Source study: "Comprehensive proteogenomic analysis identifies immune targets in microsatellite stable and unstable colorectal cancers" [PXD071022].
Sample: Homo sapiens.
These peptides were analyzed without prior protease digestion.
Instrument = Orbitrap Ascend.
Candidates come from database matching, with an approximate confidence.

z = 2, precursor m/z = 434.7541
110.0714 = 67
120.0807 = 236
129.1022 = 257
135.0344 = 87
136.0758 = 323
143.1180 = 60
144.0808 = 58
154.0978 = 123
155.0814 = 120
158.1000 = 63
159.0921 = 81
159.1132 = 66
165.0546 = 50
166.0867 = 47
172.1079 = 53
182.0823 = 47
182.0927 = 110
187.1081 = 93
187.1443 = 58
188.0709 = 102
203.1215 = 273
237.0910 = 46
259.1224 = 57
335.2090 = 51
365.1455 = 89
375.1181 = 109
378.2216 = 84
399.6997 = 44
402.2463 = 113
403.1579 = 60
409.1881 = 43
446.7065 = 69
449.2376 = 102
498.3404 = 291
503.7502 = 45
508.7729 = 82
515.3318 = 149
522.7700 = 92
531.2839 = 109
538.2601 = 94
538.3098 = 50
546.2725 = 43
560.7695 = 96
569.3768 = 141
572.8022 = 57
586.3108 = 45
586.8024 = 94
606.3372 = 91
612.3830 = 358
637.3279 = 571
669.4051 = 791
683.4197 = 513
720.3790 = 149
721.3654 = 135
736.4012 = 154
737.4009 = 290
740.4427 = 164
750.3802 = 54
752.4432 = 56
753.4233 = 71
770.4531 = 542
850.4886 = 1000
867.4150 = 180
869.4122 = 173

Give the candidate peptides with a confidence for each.
QAGPLRNL
Reliability: 99%

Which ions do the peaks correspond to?
172.1079 -> a2 | 182.0927 -> b2-H2O | 335.2090 -> y6++ | 402.2463 -> y3 | 515.3318 -> y4 | 606.3372 -> b6-NH3 | 612.3830 -> y5 | 669.4051 -> y6 | 720.3790 -> b7-NH3 | 737.4009 -> b7 | 740.4427 -> y7